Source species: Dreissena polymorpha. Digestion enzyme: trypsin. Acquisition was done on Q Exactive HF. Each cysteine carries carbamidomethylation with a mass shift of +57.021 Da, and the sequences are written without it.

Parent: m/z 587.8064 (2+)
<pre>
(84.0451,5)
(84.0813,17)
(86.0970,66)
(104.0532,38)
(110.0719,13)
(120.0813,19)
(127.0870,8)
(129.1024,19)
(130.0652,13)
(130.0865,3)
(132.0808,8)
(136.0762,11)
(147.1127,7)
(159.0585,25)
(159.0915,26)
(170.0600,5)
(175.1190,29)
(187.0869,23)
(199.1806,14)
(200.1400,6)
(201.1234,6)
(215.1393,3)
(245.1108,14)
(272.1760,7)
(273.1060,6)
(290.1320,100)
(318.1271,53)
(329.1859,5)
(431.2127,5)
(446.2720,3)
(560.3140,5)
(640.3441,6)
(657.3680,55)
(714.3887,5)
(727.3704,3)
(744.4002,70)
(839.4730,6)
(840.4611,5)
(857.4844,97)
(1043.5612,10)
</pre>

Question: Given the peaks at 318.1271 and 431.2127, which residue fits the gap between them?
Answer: The gap comes to 113.0856. The residue that fits is leucine or isoleucine (L/I), residue mass 113.0841.

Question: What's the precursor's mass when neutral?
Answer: Mass (neutral) 1173.598 Da, computed as (m/z − 1.00728) × 2.

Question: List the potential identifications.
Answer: MWLSPNGTLR 0.99

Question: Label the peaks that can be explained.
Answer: imm. L/I (86.0970), imm. M (104.0532), imm. W (159.0915), y(1) (175.1190), internal LS (201.1234), internal TL (215.1393), a(2) (290.1320), b(2) (318.1271), y(6)(2+) (329.1859), b(3) (431.2127), y(4) (446.2720), y(5) (560.3140), y(6)-NH3 (640.3441), y(6) (657.3680), y(7)-NH3 (727.3704), y(7) (744.4002), y(8)-H2O (839.4730), y(8)-NH3 (840.4611), y(8) (857.4844), y(9) (1043.5612)

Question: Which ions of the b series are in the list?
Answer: b2 and b3.

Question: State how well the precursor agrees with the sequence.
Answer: Error in ppm: +1.5 (calculated m/z 587.8055).

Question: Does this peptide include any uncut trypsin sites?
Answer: Count: 0.